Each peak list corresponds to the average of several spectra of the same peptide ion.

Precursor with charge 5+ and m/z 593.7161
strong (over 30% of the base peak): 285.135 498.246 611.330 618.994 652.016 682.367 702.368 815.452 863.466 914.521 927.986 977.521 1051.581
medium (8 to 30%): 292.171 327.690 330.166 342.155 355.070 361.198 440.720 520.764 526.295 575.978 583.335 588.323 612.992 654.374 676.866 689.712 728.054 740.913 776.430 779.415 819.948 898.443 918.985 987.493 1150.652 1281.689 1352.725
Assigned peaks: y2 at 361.198 | y4 at 588.323 | y5 at 702.368 | y6 at 815.452 | y7 at 914.521 | y8 at 1051.581 | y8^2 at 526.295 | y9 at 1150.652 | y10 at 1281.689 | y11 at 1352.725 | y11^2 at 676.866 | y12^2 at 740.913 | y13^2 at 776.430 | y14^2 at 819.948 | y15^2 at 863.466 | y15^3 at 575.978 | y16^2 at 927.986 | y16^3 at 618.994 | y17^2 at 977.521 | y17^3 at 652.016 | y18^3 at 689.712 | y19^3 at 728.054 | b2 at 285.135 | b3 at 342.155 | b5 at 498.246 | b6 at 611.330 | b7 at 682.367 | b9 at 898.443 | y16-18^2 at 918.985 | b9-18^2 at 440.720 | a6 at 583.335 | a7 at 654.374 | internal TDI at 330.166
Peptide: FHGVGLATDIVESSAKAMVHVLNNIWR 0.99
Calculated monoisotopic mass: 2963.5440 Da | Explained intensity: 90% | Bonds covered: 22 of 26 | Organism: Escherichia coli

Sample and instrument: The sample analysed here came from Escherichia coli. Precursors were fragmented using HCD.